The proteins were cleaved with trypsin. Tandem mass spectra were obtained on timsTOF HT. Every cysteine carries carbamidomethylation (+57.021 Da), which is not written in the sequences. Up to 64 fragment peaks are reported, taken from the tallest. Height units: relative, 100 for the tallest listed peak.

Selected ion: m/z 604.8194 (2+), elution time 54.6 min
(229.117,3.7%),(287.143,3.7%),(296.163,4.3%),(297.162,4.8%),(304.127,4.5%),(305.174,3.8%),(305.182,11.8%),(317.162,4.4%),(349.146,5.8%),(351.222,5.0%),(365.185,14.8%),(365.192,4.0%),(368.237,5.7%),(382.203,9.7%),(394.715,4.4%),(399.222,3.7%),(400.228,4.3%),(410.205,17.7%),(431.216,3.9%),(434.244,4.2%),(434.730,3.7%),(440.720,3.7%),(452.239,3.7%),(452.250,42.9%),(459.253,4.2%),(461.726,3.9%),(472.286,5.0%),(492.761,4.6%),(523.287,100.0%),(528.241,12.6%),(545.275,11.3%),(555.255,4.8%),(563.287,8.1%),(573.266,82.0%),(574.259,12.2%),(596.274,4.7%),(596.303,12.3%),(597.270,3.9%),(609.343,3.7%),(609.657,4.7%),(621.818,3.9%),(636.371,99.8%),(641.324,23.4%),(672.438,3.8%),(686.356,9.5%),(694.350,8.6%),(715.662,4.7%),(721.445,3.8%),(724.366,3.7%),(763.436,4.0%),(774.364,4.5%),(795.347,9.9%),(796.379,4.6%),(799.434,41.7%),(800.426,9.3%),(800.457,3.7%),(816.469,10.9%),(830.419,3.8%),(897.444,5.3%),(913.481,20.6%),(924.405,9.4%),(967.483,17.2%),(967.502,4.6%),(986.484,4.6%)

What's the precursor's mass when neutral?
Neutral mass: 1207.624 Da; formula: (m/z − 1.00728) × 2.

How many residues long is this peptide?
11 amino acid residues.

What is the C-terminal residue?
Lysine (K)

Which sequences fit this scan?
(pyro)-QLANYLAFTGK (confidence 99%)

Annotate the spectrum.
b3 296.163
y3 305.182
y7 2+ 400.228
b4 410.205
y4-H2O 434.244
y4 452.250
y9 2+ 492.761
y5 523.287
a5 545.275
b5-H2O 555.255
b5 573.266
prec-NH3 2+ 596.303
y6 636.371
b6 686.356
y7 799.434
y8 913.481
y9-NH3 967.483

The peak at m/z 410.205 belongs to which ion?
m/z 410.205, ion b4, the first 4 residues (QLAN), charge 1+.

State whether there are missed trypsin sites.
Missed sites: 0.

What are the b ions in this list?
b3, b4, b5 and b6.